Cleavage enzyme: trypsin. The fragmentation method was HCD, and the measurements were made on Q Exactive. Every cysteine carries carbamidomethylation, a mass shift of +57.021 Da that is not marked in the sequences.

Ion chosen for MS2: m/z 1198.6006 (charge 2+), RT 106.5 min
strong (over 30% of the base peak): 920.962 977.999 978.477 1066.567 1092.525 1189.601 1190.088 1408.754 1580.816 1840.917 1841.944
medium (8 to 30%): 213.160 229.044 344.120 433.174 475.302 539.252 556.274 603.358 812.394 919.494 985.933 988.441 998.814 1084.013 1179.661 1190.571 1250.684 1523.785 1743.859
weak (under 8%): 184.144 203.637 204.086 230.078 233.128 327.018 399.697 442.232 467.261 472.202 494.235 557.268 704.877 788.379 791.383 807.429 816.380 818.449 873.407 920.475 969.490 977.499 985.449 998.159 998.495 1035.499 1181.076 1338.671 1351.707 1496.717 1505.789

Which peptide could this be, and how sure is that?
IVNDNPYGN[+0.9840]GTAIFTTNGATARK, probability 99%

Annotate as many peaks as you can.
213.160 = b2, 230.078 = internal-ND, 344.120 = internal-NDN, 433.174 = internal-PYGN[+0.9840], 442.232 = b4, 475.302 = y4, 539.252 = b5-NH3, 556.274 = b5, 603.358 = y6, 704.877 = y14++, 816.380 = b7, 818.449 = y8, 873.407 = b8, 919.494 = y9, 920.962 = y18++, 969.490 = y19-NH3++, 977.999 = y19++, 988.441 = b9, 1035.499 = y20++, 1066.567 = y10, 1084.013 = y21-NH3++, 1092.525 = y21++, 1179.661 = y11, 1189.601 = prec-H2O++, 1190.088 = prec-NH3++, 1250.684 = y12, 1408.754 = y14, 1505.789 = y15-H2O, 1523.785 = y15, 1580.816 = y16, 1743.859 = y17, 1840.917 = y18